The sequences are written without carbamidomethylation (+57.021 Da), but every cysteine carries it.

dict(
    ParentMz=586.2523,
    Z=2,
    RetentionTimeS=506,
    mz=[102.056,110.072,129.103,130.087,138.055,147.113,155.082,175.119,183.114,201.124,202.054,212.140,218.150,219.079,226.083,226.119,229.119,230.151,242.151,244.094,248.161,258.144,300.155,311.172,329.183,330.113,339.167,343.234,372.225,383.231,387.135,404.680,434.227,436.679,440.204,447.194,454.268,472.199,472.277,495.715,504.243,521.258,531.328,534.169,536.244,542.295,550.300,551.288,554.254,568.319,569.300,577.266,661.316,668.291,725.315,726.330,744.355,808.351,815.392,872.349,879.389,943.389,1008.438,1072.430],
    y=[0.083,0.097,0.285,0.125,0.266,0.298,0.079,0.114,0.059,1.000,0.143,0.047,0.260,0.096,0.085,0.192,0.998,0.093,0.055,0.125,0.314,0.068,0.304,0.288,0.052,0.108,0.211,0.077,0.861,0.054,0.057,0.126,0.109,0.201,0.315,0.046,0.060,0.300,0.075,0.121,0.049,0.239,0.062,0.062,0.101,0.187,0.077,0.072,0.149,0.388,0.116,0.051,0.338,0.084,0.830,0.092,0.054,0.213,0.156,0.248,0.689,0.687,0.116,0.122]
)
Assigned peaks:
* 102.056 = imm E
* 129.103 = y1-H2O
* 130.087 = y1-NH3
* 147.113 = y1
* 201.124 = a2
* 218.150 = y2
* 219.079 = AM[+15.9949] internal
* 229.119 = b2
* 300.155 = b3
* 329.183 = y3-H2O
* 404.680 = y8-CH4SO^2+
* 434.227 = y4
* 436.679 = y8^2+
* 447.194 = b4
* 472.199 = y9^2+
* 521.258 = y5
* 554.254 = parent-CH4SO^2+
* 661.316 = y7-CH4SO
* 668.291 = y6
* 725.315 = y7
* 808.351 = y8-CH4SO
* 872.349 = y8
* 879.389 = y9-CH4SO
* 943.389 = y9
* 1008.438 = y10-CH4SO
* 1072.430 = y10
Candidates, best first:
  VEAM[+15.9949]GM[+15.9949]SSEAK	0.99
PTMs: oxidation on M4 and oxidation on M6
Molecular formula: C45H78N12O20S2
Error: +0.3 ppm
Matched intensity: 60%
Cleavages seen: 9 of 10
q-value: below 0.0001
Measured neutral mass: 1170.490 Da
Stretches of unproven order: S8-E9

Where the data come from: Sample source (organism): Homo sapiens. Recorded for this sample: run type: pooled QC; method: Q Exactive HF-X, label-free data-dependent acquisition, unfractionated. Proteins were subjected to digestion with trypsin. Frag. method: HCD.